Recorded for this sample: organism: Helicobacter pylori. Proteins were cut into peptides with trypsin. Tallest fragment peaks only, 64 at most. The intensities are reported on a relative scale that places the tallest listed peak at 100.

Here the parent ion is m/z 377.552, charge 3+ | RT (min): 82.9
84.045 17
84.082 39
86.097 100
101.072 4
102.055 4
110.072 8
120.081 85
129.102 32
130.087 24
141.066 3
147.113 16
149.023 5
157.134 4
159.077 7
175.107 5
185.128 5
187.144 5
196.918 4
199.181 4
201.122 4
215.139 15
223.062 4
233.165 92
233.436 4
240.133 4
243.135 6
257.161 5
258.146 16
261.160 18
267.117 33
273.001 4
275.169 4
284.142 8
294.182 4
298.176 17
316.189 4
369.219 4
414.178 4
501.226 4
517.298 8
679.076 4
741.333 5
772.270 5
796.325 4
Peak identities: L/I immonium = 86.097, K-17 immonium = 84.082, y1-18 = 129.102, y1-17 = 130.087, E-18 immonium = 84.045, b3-18 = 298.176, y2-17 = 258.146, y1 = 147.113, y2-18 = 257.161, a2 = 175.107, y4-17 = 501.226, Q immonium = 101.072, b3 = 316.189, y2 = 275.169, E immonium = 102.055
Possible sequences:
#1 TTLLALNEQK (0.90)
PTMs: none
Chemical formula: C49H87N13O17
Calculated monoisotopic mass: 1129.6343 Da
Matched intensity: 45%
Bond coverage: 3 of 9
From protein: Threonine synthase (thrC, Q9ZMX5)
Location: 422-431
Neutral mass: 1129.634 Da
Order not fixed by the main ion series: T1-L3, L4-E8